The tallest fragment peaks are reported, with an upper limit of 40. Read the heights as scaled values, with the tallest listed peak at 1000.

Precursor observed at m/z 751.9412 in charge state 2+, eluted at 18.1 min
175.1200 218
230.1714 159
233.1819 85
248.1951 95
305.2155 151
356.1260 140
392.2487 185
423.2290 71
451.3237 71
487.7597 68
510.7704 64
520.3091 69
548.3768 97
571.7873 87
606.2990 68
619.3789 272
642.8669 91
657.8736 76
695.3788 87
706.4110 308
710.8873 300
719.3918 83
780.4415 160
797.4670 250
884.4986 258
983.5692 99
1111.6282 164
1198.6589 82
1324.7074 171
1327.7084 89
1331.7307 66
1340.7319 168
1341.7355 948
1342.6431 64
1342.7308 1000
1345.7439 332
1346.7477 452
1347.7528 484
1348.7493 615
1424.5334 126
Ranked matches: {"[TMTpro]-SQVSPQGLQVR": "99%"}
Mods: a TMTpro tag on the N-terminus
Calculated mass: 1501.8537 Da
Mass error: +9.4 ppm
Share of listed intensity explained: 25%
Backbone bonds with an ion: 5 of 10
Protein match: Integrin beta-4 (Itgb4, A2A863)
Protein positions: 100-110
Species: Mus musculus
Stretches of unproven order: P5-V10
Annotated peaks:
175.1200 218 (y_1)
230.1714 159 (?)
233.1819 85 (?)
248.1951 95 (?)
305.2155 151 (cleaved tag)
356.1260 140 (?)
392.2487 185 (b_1)
423.2290 71 (?)
451.3237 71 (?)
487.7597 68 (?)
510.7704 64 (?)
520.3091 69 (b_2)
548.3768 97 (?)
571.7873 87 (?)
606.2990 68 (?)
619.3789 272 (b_3)
642.8669 91 (?)
657.8736 76 (?)
695.3788 87 (?)
706.4110 308 (b_4)
710.8873 300 (?)
719.3918 83 (?)
780.4415 160 (y_7-17)
797.4670 250 (y_7)
884.4986 258 (y_8)
983.5692 99 (y_9)
1111.6282 164 (y_10)
1198.6589 82 (?)
1324.7074 171 (?)
1327.7084 89 (?)
1331.7307 66 (?)
1340.7319 168 (?)
1341.7355 948 (?)
1342.6431 64 (?)
1342.7308 1000 (?)
1345.7439 332 (?)
1346.7477 452 (?)
1347.7528 484 (?)
1348.7493 615 (?)
1424.5334 126 (?)

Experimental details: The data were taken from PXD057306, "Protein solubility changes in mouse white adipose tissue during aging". Source species: Mus musculus. Tissue fractions run on short SDS gels, in-gel trypsin digestion, 18-plex TMT labeling, pooling, basic pH reverse phase fractionation; nano C18 90 min gradient, Q Exactive HF data-dependent HCD MS/MS. Digested with trypsin. MS instrument: Q Exactive HF | fragmentation: HCD.